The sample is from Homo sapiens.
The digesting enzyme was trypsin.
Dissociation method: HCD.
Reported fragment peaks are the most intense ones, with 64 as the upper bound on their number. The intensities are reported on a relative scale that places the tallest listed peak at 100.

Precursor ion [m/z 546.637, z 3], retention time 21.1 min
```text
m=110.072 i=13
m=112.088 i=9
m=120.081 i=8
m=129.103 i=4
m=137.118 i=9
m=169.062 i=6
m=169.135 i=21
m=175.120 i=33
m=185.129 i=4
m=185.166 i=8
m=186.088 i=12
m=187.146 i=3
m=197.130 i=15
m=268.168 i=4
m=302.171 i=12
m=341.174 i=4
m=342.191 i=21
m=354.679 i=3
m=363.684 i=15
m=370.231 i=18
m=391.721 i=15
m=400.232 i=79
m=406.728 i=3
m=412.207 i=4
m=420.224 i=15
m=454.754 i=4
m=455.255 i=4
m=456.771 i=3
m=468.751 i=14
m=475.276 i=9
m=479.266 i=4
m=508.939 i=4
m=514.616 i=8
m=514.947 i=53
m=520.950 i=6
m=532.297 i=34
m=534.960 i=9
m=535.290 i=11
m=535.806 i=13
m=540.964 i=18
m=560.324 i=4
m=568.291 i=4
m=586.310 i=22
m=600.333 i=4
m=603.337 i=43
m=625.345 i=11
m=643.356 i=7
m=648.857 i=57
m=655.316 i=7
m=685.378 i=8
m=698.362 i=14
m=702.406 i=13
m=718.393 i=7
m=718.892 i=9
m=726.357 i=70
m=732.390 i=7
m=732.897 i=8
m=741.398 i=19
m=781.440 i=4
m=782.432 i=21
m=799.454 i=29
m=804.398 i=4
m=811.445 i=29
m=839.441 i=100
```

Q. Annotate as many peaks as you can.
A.
175.12	y1
475.28	y4
532.30	y5
603.34	y6
302.17	y6++
702.41	y7
799.45	y8
400.23	y8++
456.77	y9++
535.81	y11++
600.33	y12++
648.86	y13++
186.09	b2
342.19	b3
568.29	b5
655.32	b6
726.36	b7
363.68	b7++
839.44	b8
420.22	b8++
468.75	b9++
732.39	b15++
370.23	y3-H2O
586.31	y6-NH3
685.38	y7-NH3
781.44	y8-H2O
782.43	y8-NH3
391.72	y8-NH3++
718.39	y14-NH3++
169.06	b2-NH3
354.68	b7-H2O++
698.36	a7
811.45	a8
540.96	precursor-NH3+++
169.14	internal PV-CO
185.13	internal AL
197.13	internal PV
268.17	internal PVA
112.09	imm R-NH3
718.89	y14-NH3++ isotope
732.90	b15++ isotope

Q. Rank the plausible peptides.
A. GQRPESALPVAGSGRR
Confidence in the match: high, 99%

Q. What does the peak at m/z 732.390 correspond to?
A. Ion: b15++. m/z: 732.390. Corresponds to the first 15 residues (GQRPESALPVAGSGR), charge 2+.

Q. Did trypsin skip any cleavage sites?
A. The number of missed sites is 1: after R15.